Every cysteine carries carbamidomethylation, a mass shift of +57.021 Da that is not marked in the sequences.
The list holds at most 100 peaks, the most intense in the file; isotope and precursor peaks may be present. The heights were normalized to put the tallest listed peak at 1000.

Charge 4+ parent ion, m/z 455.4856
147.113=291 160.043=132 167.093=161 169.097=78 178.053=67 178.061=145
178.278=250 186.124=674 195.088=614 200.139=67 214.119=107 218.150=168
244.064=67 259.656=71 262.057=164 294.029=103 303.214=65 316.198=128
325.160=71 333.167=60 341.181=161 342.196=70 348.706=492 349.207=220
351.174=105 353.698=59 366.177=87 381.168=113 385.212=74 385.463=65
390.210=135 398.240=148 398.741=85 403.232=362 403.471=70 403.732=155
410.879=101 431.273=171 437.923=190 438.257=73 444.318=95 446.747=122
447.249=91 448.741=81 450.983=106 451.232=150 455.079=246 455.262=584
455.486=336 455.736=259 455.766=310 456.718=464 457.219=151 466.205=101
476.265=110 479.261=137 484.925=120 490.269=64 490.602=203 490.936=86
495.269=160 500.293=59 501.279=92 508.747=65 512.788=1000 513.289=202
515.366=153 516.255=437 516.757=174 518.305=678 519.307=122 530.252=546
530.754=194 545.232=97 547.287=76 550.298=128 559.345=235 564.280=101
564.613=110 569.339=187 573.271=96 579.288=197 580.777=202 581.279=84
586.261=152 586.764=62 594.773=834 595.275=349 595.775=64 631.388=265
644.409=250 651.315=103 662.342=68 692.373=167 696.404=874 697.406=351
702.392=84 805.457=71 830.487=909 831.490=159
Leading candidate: [+43.0058]-ERTDRPNFELSQRK (fair, 80%)
Neutral mass: 1817.913 Da
Peaks accounted for: 147.113 is y1, 303.214 is y2, 431.273 is y3, 518.305 is y4, 259.656 is y4^2, 631.388 is y5, 316.198 is y5^2, 545.232 is b4, 351.174 is b5^2, 530.252 is b8^2, 594.773 is b9^2, 651.315 is b10^2, 500.293 is y4-H2O, 501.279 is y4-NH3, 586.261 is b9-NH3^2, 450.983 is p-H2O^4, 451.232 is p-NH3^4, 455.486 is p^4, 455.736 is p^4 M+1, 519.307 is y4 M+1, 530.754 is b8^2 M+1, 586.764 is b9-NH3^2 M+1, 595.275 is b9^2 M+1, 595.775 is b9^2 M+2

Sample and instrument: The study covers Homo sapiens and Mus musculus. Conditions of this sample: genotype: JMJD5 wild type. The proteins were cleaved with trypsin. MS2 spectra: HCD, acquired on Orbitrap Fusion Lumos.